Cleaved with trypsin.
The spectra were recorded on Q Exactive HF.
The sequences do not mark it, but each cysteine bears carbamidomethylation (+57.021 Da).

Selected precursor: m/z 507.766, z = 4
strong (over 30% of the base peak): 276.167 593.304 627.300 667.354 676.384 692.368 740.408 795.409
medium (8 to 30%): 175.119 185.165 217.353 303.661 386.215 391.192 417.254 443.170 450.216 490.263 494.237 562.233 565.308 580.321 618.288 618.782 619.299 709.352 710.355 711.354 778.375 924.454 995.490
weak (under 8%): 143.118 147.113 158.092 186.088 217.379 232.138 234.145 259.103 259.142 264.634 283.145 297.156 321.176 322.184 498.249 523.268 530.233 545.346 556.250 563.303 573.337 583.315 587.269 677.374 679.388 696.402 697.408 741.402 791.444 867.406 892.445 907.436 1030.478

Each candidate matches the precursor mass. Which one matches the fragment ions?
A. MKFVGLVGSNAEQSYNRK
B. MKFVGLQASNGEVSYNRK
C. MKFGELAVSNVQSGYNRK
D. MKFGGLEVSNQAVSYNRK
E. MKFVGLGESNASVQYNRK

MKFVGLVGSNAEQSYNRK, candidate A. For the b and y ions, the match counts are 11 for A, 6 for B, 3 for C, 4 for D and 5 for E.

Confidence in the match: 99%
Assignments:
y1 +K 147.113
y3 +NR 417.254
y4 +Y 580.321
y5 +S 667.354
y6 +Q 795.409
y7 +E 924.454
y8 +A 995.490
y8++ 498.249
y11++ +GSN 627.300
b5 563.303
b6 +L 676.384
y6-NH3 778.375
y7-NH3 907.436
y11-H2O++ 618.288
y11-NH3++ 618.782
int GSN 259.103